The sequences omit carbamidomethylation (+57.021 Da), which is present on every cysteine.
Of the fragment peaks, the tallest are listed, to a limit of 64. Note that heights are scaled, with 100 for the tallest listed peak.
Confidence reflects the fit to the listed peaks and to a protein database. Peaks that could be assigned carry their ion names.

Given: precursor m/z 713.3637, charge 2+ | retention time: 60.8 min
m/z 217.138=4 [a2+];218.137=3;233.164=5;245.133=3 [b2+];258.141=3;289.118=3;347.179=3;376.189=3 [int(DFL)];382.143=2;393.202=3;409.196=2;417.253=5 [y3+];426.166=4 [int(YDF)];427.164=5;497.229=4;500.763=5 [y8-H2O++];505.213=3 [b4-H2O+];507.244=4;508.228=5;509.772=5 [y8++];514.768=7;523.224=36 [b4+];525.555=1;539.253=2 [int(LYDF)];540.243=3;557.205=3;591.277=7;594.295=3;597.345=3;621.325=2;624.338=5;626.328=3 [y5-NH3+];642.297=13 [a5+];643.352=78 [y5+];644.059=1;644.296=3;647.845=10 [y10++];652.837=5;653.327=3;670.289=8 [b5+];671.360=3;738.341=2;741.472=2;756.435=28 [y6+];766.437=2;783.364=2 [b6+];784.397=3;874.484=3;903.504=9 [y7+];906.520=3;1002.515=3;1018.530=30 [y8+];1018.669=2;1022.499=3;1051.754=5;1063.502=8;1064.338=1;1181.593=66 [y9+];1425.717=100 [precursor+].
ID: MLYDFLPENKR - 99%
Modified residues: none; Elemental formula: C65H100N16O18S; Calculated monoisotopic mass: 1424.7122 Da; Mass error: +0.4 ppm; Backbone bonds with an ion: 7 of 10; Source protein: Cu+-exporting ATPase (SAMN05444388_105279, A0A1M5P983); Position in protein: 542-552; Taxon: Flavobacterium johnsoniae; Measured neutral mass: 1424.713 Da; Residues the ladder does not order: P7-E8, N9-R11

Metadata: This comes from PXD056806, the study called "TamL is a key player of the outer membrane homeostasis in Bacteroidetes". In terms of species, the sample is from Flavobacterium johnsoniae. Recorded for this sample: medium: CYE medium. Enzyme used for proteolysis: trypsin. Measurements were performed with timsTOF Pro as the instrument.